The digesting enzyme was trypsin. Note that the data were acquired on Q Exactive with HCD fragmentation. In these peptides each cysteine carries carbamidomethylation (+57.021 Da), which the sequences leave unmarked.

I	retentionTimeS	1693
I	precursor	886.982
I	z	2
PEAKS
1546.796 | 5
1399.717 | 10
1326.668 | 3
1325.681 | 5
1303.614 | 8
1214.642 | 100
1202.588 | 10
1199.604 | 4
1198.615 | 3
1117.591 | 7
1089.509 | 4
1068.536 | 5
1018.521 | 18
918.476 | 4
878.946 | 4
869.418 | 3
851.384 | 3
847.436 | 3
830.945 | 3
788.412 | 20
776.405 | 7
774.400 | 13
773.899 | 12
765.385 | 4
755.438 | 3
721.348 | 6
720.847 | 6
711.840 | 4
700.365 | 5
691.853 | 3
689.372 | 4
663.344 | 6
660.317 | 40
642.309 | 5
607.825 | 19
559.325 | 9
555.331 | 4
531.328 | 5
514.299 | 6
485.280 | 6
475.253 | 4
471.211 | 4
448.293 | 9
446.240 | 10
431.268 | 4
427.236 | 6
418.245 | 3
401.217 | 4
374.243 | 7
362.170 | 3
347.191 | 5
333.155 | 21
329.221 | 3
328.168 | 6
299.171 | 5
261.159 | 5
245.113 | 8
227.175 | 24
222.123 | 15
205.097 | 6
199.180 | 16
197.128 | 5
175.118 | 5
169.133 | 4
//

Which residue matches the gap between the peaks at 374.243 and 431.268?
Difference 57.025, in line with glycine (G) (residue mass 57.021).

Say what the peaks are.
169.133 → internal-PV-CO
197.128 → internal-PV
199.180 → a2
205.097 → internal-FG
227.175 → b2
261.159 → internal-LF
328.168 → internal-PVM
333.155 → internal-FGQ
347.191 → y3
374.243 → b3
427.236 → internal-PVMV
431.268 → b4
446.240 → internal-LFGQ
531.328 → a5
555.331 → internal-PVMVK
559.325 → b5
607.825 → y11^2
642.309 → y6-H2O
660.317 → y6
663.344 → y12-NH3^2
691.853 → y13-NH3^2
700.365 → y13^2
755.438 → b7
765.385 → y14-NH3^2
773.899 → y14^2
774.400 → y14^2+i
788.412 → y7
1018.521 → y9
1117.591 → y10
1214.642 → y11
1325.681 → y12-NH3
1399.717 → y13
1546.796 → y14

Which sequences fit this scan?
LLFGQPVMVKPSEAEK (prob. 0.99)

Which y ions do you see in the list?
y3, y6, y7, y9, y10, y11, y13 and y14.

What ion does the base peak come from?
Assignment for m/z 1214.642: y11, i.e. the last 11 residues (PVMVKPSEAEK), charge 1+.